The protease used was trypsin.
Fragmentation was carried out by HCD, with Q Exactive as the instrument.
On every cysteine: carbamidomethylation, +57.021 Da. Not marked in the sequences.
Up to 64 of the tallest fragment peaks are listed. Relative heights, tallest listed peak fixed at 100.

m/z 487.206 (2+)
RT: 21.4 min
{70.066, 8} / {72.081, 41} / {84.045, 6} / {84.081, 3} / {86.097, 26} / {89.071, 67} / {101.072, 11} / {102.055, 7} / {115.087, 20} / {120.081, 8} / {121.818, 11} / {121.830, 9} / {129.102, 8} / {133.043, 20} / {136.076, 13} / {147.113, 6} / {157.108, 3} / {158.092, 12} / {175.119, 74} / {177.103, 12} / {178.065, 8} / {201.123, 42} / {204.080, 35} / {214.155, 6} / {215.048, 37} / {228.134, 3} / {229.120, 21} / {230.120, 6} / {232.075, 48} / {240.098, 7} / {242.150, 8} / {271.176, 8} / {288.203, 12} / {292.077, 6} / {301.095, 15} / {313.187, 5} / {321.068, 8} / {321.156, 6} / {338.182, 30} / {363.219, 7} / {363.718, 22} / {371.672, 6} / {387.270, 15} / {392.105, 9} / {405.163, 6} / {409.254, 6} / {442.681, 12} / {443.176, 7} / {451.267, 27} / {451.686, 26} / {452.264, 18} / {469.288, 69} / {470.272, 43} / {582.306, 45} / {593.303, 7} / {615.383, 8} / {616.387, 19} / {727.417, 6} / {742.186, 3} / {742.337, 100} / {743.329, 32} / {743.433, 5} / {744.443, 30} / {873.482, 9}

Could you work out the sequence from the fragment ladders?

The precursor m/z of 487.206 at charge 2+ translates to a neutral mass of 972.397 Da.

With water plus a proton (19.018) as the starting point, the y ladder from the C-terminus reads:
y1 175.119: +156.101 = R
y2 338.182: +163.063 = Y
y3 451.267: +113.085 = L/I
y4 582.306: +131.039 = M
y5 742.337: +160.031 = C(+57.02)
Remaining mass between the last y ion and MH+: 231.07 = perhaps A + C(+57.02) (order unknown)

Starting from a proton (1.007), the b series reads from the N-terminus:
b2 232.075: +231.068 = perhaps A + C(+57.02) (order unknown)
b3 392.105: +160.030 = C(+57.02)

From these steps alone: <gap 231.068>CMLYR. I and L are not distinguished.

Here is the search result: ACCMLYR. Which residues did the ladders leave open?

AC[Carbamidomethyl] accounts for the 231.068 gap (calc. 231.068).
Total: 972.398 Da calculated, 972.397 Da from the precursor.

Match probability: 0.99
Fragment ions:
| m/z | ion |
|---|---|
| 742.337 | y5+ |
| 175.119 | y1+ |
| 232.075 | b2+ |
| 582.306 | y4+ |
| 204.080 | a2+ |
| 338.182 | y2+ |
| 451.267 | y3+ |
| 451.686 | y6++ |
| 86.097 | immonium L/I |
| 133.043 | immonium C(cam) |
| 136.076 | immonium Y |
| 158.092 | y1-NH3+ |
| 392.105 | b3+ |
| 443.176 | y6-NH3++ |
| 405.163 | CML internal |
| 371.672 | y5++ |
| 321.156 | y2-NH3+ |
| 157.108 | y1-H2O+ |